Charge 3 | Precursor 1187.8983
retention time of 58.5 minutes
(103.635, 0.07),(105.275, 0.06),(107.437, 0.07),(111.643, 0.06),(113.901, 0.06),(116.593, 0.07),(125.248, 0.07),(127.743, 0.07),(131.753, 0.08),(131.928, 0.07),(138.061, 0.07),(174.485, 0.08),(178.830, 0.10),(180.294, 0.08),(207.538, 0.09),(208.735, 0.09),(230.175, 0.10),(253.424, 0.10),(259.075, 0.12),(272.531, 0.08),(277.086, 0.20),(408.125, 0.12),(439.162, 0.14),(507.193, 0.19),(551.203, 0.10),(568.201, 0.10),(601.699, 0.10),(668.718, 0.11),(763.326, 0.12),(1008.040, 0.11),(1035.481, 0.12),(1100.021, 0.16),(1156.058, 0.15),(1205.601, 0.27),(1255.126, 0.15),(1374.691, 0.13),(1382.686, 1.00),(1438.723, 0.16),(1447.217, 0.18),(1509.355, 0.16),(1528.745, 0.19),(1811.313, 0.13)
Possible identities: {"VMEM[+15.9949]YQPSAVVLQC[+57.0215]GADSLSGDRLGC[+57.0215]FNLTVK": "35%", "VM[+15.9949]EMYQPSAVVLQC[+57.0215]GADSLSGDRLGC[+57.0215]FNLTVK": "25%"}
Interpreted peaks for the first candidate:
408.13 int MEM[+15.9949]
439.16 int M[+15.9949]YQ
507.19 b4
1035.48 y19^2
1156.06 y21^2
1205.60 y22^2
1255.13 y23^2
1382.69 y26^2

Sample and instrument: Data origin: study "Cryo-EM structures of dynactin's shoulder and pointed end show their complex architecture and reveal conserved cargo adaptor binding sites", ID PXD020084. In terms of species, the sample is from Homo sapiens. The sample: run type: fraction series; material: purified dynactin complex from brain; treatment: BS3 crosslinking; dose: 1.5 mM BS3; time: 2 hours crosslinking at 4 °C; extract: peptide size exclusion crosslink enrichment; fraction: SEC fraction 9. Protease: trypsin. MS used: Orbitrap Fusion Lumos.